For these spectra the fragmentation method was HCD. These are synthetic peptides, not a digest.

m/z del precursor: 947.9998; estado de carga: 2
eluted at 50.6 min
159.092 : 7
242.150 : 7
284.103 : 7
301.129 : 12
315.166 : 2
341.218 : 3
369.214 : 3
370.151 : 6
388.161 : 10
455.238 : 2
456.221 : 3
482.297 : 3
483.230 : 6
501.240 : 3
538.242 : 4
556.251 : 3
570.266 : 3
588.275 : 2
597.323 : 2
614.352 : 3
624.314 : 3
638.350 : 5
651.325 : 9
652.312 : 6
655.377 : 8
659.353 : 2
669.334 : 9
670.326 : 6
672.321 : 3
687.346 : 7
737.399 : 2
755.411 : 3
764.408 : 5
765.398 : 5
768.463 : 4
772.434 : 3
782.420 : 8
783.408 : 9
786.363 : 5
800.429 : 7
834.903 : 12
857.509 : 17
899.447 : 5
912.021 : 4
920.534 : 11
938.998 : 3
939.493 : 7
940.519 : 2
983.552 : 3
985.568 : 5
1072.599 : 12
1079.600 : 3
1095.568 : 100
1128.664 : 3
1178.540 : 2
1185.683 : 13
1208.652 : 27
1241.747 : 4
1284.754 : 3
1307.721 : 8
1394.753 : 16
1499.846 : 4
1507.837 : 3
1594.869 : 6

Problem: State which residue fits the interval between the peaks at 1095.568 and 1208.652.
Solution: The gap amounts to 113.084; the matching residue is leucine or isoleucine (L/I) at residue mass 113.084.

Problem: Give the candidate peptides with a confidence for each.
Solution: WNSLSVIPVLNSSSYTK
Posterior probability: 0.99

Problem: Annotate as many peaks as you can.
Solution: 159.092: immonium W, 284.103: b2-NH3, 301.129: b2, 315.166: internal NSL, 370.151: b3-H2O, 388.161: b3, 483.230: b4-H2O, 501.240: b4, 570.266: b5-H2O, 588.275: b5, 659.353: a6, 669.334: b6-H2O, 670.326: b6-NH3, 672.321: y6, 687.346: b6, 772.434: a7, 782.420: b7-H2O, 783.408: b7-NH3, 786.363: y7, 800.429: b7, 899.447: y8, 938.998: precursor-H2O^2, 939.493: precursor-NH3^2, 1095.568: y10, 1208.652: y11, 1307.721: y12, 1394.753: y13, 1507.837: y14, 1594.869: y15

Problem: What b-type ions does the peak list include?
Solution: b2, b3, b4, b5, b6 and b7.

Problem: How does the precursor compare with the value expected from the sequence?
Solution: The theoretical m/z is 947.9991, which gives an error of +0.7 ppm.

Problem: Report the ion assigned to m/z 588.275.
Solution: The ion b5 accounts for m/z 588.275: the first 5 residues (WNSLS), charge 1+.